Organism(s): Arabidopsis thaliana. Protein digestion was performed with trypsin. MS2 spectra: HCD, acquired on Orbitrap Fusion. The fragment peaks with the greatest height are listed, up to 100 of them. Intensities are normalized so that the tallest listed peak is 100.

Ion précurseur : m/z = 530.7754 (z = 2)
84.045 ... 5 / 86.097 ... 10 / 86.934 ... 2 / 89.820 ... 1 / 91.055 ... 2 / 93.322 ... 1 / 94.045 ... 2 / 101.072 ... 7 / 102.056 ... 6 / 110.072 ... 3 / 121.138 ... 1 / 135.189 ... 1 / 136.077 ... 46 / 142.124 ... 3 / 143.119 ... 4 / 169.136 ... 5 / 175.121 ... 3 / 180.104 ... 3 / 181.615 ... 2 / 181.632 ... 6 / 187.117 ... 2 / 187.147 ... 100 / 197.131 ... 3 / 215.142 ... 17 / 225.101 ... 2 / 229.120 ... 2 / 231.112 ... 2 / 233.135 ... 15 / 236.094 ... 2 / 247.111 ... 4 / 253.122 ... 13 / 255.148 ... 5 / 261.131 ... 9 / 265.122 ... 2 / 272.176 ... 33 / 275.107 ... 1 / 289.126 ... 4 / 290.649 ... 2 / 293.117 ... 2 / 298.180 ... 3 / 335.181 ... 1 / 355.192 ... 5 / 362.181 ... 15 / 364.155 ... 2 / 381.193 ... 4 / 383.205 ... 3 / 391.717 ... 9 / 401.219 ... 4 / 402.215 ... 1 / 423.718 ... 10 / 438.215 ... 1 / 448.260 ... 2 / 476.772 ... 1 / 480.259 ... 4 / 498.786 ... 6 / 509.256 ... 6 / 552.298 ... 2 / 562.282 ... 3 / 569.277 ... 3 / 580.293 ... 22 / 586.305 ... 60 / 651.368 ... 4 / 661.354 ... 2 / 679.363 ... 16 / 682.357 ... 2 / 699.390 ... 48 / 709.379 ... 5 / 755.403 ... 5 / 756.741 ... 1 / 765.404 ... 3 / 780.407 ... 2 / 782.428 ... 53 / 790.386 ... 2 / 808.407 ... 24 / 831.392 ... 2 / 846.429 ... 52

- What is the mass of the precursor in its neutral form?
  With 1.00728 as the proton mass, (m/z − 1.00728) × 2 = 1059.536 Da.

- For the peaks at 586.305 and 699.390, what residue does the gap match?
  Peak-to-peak difference 113.085; matches leucine or isoleucine (L/I), residue mass 113.084.

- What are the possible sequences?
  {"TIM[Oxidation]LGQEPR": 0.99}

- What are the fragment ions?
  y_1 175.121 | y_2 272.176 | y_3 401.219 | y_5 586.305 | y_6 699.390 | y_7 846.429 | y_7^2+ 423.718 | y_8^2+ 480.259 | b_2 215.142 | b_3 362.181 | y_2-NH3 255.148 | y_5-NH3 569.277 | y_6-NH3 682.357 | y_7-CH4SO 782.428 | y_7-CH4SO^2+ 391.717 | y_8-CH4SO^2+ 448.260 | b_2-H2O 197.131 | b_3-CH4SO 298.180 | a_2 187.147 | precursor-CH4SO^2+ 498.786 | IM[Oxidation]-CO internal 233.135 | IM[Oxidation] internal 261.131 | immonium E-H2O 84.045 | immonium L/I 86.097 | immonium Q 101.072 | immonium E 102.056

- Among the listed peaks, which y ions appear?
  y1, y2, y3, y5, y6, y7 and y8.